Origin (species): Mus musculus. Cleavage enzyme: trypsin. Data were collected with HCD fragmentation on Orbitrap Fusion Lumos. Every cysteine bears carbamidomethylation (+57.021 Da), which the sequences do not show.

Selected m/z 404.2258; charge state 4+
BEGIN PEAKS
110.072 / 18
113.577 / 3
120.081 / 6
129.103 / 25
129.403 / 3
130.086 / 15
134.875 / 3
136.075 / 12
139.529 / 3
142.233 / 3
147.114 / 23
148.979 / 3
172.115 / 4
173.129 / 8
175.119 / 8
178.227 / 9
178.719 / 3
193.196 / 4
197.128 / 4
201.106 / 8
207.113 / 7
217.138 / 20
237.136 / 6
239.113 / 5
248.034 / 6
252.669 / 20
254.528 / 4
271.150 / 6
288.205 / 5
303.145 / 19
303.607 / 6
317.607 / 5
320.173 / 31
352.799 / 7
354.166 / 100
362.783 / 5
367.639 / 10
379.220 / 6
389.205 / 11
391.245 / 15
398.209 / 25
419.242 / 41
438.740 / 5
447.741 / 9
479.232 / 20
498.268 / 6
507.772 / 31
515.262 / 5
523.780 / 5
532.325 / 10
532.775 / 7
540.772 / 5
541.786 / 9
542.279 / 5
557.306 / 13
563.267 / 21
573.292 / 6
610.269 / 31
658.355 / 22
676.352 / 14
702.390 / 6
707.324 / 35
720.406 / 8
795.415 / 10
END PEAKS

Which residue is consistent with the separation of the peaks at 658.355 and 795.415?
It works out to 137.060, which fits histidine (H) (residue mass 137.059).

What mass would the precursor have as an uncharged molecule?
Multiplying (m/z − 1.00728) by 4 gives a neutral mass of 1612.874 Da.

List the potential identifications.
YRVLSTVHTHSSVK
Confidence: 99%

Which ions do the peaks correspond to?
Imm-H = 110.072, y1-18 = 129.103, y1-17 = 130.086, Imm-Y = 136.075, y1 = 147.114, internal-VH = 237.136, internal-HT = 239.113, b2-17 = 303.145, b2 = 320.173, y7-18^2 = 389.205, a3 = 391.245, y7^2 = 398.209, b3 = 419.242, y8-18^2 = 438.740, y8^2 = 447.741, y9^2 = 498.268, b4 = 532.325, y10-18^2 = 532.775, y10^2 = 541.786, y5 = 557.306, y6 = 658.355, b6-18 = 702.390, b6 = 720.406, y7 = 795.415

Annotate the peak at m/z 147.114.
Ion: y1. m/z: 147.114. Corresponds to the last residue (K), charge 1+.

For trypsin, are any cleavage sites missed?
The missed-cleavage count is 1, with no cut after R2.